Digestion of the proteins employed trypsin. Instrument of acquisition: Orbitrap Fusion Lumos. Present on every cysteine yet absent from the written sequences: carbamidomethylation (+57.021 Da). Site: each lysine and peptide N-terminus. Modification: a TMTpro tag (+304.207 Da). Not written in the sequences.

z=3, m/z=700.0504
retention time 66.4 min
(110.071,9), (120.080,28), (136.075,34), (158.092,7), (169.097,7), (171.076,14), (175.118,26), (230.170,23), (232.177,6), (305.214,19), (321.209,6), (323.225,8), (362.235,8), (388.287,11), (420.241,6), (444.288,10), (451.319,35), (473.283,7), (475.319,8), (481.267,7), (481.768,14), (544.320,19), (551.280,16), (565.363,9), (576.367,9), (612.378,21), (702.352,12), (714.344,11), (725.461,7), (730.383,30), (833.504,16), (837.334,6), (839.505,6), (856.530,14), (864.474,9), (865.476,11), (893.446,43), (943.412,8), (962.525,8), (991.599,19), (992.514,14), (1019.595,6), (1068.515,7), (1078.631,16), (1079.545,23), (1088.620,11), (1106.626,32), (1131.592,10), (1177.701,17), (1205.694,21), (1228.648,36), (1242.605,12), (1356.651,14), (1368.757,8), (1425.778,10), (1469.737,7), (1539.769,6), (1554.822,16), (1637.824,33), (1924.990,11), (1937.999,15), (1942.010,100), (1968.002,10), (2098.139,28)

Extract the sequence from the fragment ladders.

The precursor has m/z 700.0504 and charge 3+, which gives a neutral mass of 2097.129 Da.

From a start of water plus a proton (19.018), the y ions read from the C-terminal end:
y1 175.118: +156.100 = R
y ion 473.283: +298.165 = a gap that this step does not resolve
y ion 544.320: +71.037 = A
y ion 730.383: +186.063 = a gap (could be W, or A + D, or E + G, in either order)
y ion 893.446: +163.063 = Y
y ion 992.514: +99.068 = V
y ion 1079.545: +87.031 = S
y ion 1242.605: +163.060 = Y
y ion 1356.651: +114.046 = N
y ion 1469.737: +113.086 = L/I
y ion 1637.824: +168.087 = a gap (could be A + P, in either order)
Difference between MH+ and the last y ion: 460.31 = R with the terminal +304.21

Beginning at a proton (1.007), read the b ions from the N-terminus:
b ion 856.530: +855.523 = a gap that this step does not resolve
b ion 1019.595: +163.065 = Y
b ion 1106.626: +87.031 = S
b ion 1205.694: +99.068 = V
b ion 1368.757: +163.063 = Y
b ion 1425.778: +57.021 = G
b ion 1554.822: +129.044 = E

So far the sequence reads R[gap 168.087]LNYSVYGEA[gap 298.165]R, with masses in place of the unread parts. Read L as L or I.

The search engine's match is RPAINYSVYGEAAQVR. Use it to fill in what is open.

PA accounts for the 168.087 gap (calc. 168.090).
AQV accounts for the 298.165 gap (calc. 298.164).
Whole peptide: calculated 2097.129 Da, measured 2097.129.

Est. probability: 99%
Annotated peaks: [(175.118, "y1 +R"), (473.283, "y4 +AQV"), (544.320, "y5 +A"), (730.383, "y7 +GE"), (893.446, "y8 +Y"), (992.514, "y9 +V"), (1079.545, "y10 +S"), (1242.605, "y11 +Y"), (1356.651, "y12 +N"), (1469.737, "y13 +I"), (1637.824, "y15 +PA"), (856.530, "b5"), (1019.595, "b6 +Y"), (1106.626, "b7 +S"), (1205.694, "b8 +V"), (1368.757, "b9 +Y"), (1425.778, "b10 +G"), (1554.822, "b11 +E"), (158.092, "y1-NH3"), (612.378, "b3-NH3"), (725.461, "b4-NH3"), (839.505, "b5-NH3"), (1088.620, "b7-H2O"), (991.599, "a6"), (1078.631, "a7"), (1177.701, "a8"), (2098.139, "precursor"), (169.097, "int. PA"), (136.075, "imm. Y"), (305.214, "tag ion")]